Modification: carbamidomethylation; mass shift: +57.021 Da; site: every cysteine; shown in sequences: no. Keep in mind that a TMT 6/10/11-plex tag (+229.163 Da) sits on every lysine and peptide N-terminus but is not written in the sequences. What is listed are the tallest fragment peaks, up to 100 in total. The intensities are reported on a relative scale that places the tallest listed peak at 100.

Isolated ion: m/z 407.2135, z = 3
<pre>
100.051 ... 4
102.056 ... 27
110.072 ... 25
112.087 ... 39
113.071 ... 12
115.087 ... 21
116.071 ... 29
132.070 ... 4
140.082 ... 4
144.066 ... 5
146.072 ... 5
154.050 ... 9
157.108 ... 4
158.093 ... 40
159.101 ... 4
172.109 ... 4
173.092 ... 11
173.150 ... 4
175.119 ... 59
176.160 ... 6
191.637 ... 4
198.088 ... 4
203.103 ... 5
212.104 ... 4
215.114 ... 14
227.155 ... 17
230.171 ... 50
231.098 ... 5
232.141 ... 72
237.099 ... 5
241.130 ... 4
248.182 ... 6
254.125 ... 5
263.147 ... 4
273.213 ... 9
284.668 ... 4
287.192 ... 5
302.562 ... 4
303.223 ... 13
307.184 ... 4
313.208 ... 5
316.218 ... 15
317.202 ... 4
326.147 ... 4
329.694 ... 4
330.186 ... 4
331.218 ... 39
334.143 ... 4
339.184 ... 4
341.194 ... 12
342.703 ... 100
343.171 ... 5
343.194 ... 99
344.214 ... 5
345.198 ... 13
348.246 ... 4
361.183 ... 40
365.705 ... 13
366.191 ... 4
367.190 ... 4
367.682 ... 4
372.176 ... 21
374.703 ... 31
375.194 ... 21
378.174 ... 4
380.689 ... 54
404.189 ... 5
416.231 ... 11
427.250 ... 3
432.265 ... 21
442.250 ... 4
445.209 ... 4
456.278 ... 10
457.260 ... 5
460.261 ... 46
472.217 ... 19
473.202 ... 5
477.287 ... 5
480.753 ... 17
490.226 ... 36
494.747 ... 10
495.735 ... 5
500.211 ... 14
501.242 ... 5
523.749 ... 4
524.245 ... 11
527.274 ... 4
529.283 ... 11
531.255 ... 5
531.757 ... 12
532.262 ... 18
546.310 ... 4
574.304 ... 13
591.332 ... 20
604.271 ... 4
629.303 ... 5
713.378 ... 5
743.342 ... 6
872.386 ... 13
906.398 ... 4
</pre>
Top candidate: TENREEGR, 99%
Mods: only the fixed ones; Theoretical neutral mass: 1218.6156 Da; Precursor error: +2.5 ppm; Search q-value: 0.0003; Species: Mus musculus; Precursor neutral mass: 1218.619 Da
Interpreted peaks:
m/z 175.119: y1+
m/z 232.141: y2+
m/z 361.183: y3+
m/z 490.226: y4+
m/z 380.689: y6++
m/z 445.209: y7++
m/z 331.218: b1+
m/z 460.261: b2+
m/z 574.304: b3+
m/z 365.705: b4++
m/z 494.747: b6++
m/z 157.108: y1-H2O+
m/z 158.093: y1-NH3+
m/z 215.114: y2-NH3+
m/z 343.171: y3-H2O+
m/z 472.217: y4-H2O+
m/z 473.202: y4-NH3+
m/z 629.303: y5-NH3+
m/z 743.342: y6-NH3+
m/z 372.176: y6-NH3++
m/z 872.386: y7-NH3+
m/z 442.250: b2-H2O+
m/z 713.378: b4-NH3+
m/z 303.223: a1+
m/z 432.265: a2+
m/z 546.310: a3+
m/z 102.056: immonium E
m/z 112.087: immonium R-NH3
m/z 230.171: intact tag

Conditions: Organism: Mus musculus. The sample: material: skeletal muscle. Protease used: trypsin. Spectra were acquired on Q Exactive HF.